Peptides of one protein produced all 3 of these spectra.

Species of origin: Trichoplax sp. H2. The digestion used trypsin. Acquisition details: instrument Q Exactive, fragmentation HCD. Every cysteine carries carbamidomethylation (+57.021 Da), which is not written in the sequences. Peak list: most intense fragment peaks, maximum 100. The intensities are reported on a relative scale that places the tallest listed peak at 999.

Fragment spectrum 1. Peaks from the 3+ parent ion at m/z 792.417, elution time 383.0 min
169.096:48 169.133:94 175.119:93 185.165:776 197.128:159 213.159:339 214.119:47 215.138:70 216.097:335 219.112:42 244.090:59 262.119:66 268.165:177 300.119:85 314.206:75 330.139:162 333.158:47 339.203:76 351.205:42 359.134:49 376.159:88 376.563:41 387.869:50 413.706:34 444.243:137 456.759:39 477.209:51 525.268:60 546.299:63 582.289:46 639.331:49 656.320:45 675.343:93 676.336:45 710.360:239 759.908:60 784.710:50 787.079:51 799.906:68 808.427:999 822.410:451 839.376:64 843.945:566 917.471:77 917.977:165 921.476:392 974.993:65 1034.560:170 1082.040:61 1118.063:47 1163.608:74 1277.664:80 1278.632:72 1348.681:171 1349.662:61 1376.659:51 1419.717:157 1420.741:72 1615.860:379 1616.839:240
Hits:
1) VITNNFAPVAANELVFENKER: confident, 99%
Fragment matches: 169.096 [internal AP], 169.133 [internal PV-28], 175.119 [y1], 185.165 [a2], 197.128 [internal PV], 213.159 [b2], 215.138 [internal IT], 216.097 [internal TN], 219.112 [internal FA], 262.119 [internal NF], 268.165 [internal APV], 314.206 [b3], 330.139 [internal TNN], 333.158 [internal NFA], 339.203 [internal APVA], 376.159 [internal NNF], 477.209 [internal TNNF], 525.268 [b5-17], 546.299 [y4], 582.289 [internal PVAANE], 639.331 [y10(2+)], 675.343 [y5], 710.360 [y12(2+)], 759.908 [y13(2+)], 799.906 [y14-17(2+)], 808.427 [y14(2+)], 822.410 [y6], 843.945 [y15(2+)], 917.471 [y16(2+)], 917.977 [y16(2+) isotope], 921.476 [y7], 1034.560 [y8], 1082.040 [y19(2+)], 1163.608 [y9], 1277.664 [y10], 1348.681 [y11], 1419.717 [y12], 1615.860 [y14]

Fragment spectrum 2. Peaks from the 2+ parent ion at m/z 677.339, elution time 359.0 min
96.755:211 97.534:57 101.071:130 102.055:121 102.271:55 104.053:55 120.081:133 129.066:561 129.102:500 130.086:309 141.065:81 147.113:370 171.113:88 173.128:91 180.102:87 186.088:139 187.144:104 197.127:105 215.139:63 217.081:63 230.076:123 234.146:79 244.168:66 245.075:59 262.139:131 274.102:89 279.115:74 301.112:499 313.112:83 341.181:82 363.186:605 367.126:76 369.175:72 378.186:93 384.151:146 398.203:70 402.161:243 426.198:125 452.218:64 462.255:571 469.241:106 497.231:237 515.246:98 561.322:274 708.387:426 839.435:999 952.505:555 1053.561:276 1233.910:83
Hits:
1) AGGDTIMFVVTDK: confident, 99%
Fragment matches: 101.071 [a2], 104.053 [imm. M], 120.081 [imm. F], 129.066 [b2], 129.102 [y1-18], 130.086 [y1-17], 147.113 [y1], 186.088 [b3], 187.144 [internal TI-28], 197.127 [internal TI-18], 215.139 [internal TI], 217.081 [internal DT], 230.076 [internal GGD], 262.139 [y2], 274.102 [internal GDT], 279.115 [internal MF], 301.112 [b4], 363.186 [y3], 378.186 [internal MFV], 384.151 [b5-18], 402.161 [b5], 462.255 [y4], 497.231 [b6-18], 515.246 [b6], 561.322 [y5], 708.387 [y6], 839.435 [y7], 952.505 [y8], 1053.561 [y9]

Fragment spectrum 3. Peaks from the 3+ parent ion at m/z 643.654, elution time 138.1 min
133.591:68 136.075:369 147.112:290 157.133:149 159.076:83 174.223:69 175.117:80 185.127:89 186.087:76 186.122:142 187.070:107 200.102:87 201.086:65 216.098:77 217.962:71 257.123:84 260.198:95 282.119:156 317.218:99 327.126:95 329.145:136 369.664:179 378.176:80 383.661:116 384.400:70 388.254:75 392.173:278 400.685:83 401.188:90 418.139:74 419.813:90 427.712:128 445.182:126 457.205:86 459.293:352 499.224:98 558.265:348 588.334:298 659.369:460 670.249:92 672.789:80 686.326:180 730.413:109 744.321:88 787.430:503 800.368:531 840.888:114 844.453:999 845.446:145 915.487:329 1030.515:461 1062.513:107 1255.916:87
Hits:
1) SGHYIQNVDAGGAAEAAGLK: confident, 99%
Fragment matches: 136.075 [imm. Y], 147.112 [y1], 159.076 [internal DA-28], 186.087 [internal AGG], 187.070 [internal DA], 200.102 [internal GAA], 201.086 [internal AE], 257.123 [internal AGGA], 260.198 [y2], 282.119 [b3], 317.218 [y3], 329.145 [internal NVD], 388.254 [y4], 392.173 [b7-17(2+)], 400.685 [b7(2+)], 445.182 [b4], 457.205 [internal QNVD], 459.293 [y5], 499.224 [b9-17(2+)], 558.265 [b5], 588.334 [y6], 659.369 [y7], 686.326 [b6], 730.413 [y8], 787.430 [y9], 800.368 [b7], 844.453 [y10], 915.487 [y11], 1030.515 [y12]

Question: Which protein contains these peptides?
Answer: PDZ domain-containing protein (TRIADDRAFT_52081, B3RLQ2, Trichoplax adhaerens).

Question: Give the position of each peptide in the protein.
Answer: SGHYIQNVDAGGAAEAAGLK (31-50), AGGDTIMFVVTDK (465-477), VITNNFAPVAANELVFENKER (485-505).

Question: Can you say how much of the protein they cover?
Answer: 54 out of 531 residues (10%).